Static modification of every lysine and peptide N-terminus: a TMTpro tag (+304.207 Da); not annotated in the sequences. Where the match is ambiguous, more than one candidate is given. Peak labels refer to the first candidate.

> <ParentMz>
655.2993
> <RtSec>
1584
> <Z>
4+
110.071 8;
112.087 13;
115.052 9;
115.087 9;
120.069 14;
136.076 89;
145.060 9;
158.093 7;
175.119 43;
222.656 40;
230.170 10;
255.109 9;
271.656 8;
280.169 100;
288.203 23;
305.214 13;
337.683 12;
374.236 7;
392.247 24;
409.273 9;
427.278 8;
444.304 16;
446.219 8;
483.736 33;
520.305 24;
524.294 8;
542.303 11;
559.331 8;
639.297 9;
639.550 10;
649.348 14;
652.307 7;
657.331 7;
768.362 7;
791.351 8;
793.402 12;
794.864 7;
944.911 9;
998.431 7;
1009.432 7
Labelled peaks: 112.087 -> imm R-17, 136.076 -> imm Y, 145.060 -> int SG, 158.093 -> y1-17, 175.119 -> y1, 222.656 -> y3^2, 271.656 -> y4-17^2, 280.169 -> y4^2, 288.203 -> y2, 305.214 -> tag ion, 337.683 -> y5^2, 392.247 -> b1, 427.278 -> y3-17, 444.304 -> y3, 483.736 -> y7^2, 520.305 -> b2, 542.303 -> y4-17, 559.331 -> y4, 639.297 -> p-64^4, 639.550 -> p-64^4 13C, 649.348 -> b3, 657.331 -> y5-17, 793.402 -> b5
Interpretation: SQESGYYDRM[+15.9949]DYEDDRLR
Confidence: almost certain
Mods: oxidation on M10
Formula: C103[13C]7H165N29[15N]2O41S
Calculated mass: 2617.1675 Da
Intensity explained: 79%
Cleavages seen: 10 of 17
Protein match: Matrin-3 (MATR3, P43243)
Location: 208-225
Neutral mass: 2617.168 Da
Residues whose order the peaks leave open: S4-G5, Y6-D11, Y12-E13

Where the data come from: Biological source: Homo sapiens. Conditions of this sample: strain: LNCaP; material: nuclear lysate. The digest was prepared with trypsin. Instrument: Orbitrap Exploris 480, HCD.